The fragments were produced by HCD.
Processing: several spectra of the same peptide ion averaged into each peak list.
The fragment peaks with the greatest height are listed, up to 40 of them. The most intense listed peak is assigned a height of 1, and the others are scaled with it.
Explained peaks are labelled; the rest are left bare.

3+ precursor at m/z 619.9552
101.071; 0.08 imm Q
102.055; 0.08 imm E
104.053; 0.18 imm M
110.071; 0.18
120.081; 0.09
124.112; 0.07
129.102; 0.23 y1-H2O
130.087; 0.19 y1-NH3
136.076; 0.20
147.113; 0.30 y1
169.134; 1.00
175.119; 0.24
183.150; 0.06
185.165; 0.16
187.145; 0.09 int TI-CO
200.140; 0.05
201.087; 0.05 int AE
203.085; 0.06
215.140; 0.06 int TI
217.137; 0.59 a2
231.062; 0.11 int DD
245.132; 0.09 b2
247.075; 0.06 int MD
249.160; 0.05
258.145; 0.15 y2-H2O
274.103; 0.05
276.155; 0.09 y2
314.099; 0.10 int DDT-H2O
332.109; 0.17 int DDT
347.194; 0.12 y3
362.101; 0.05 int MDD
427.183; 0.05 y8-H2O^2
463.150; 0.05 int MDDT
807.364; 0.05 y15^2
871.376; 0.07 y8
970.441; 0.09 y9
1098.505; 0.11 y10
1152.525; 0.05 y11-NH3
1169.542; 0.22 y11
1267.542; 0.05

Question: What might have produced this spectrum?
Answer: LMDDTIAQVQTSGEAEK + a sodium ion in place of a proton (+21.982 Da) (site open) (very high, 99%)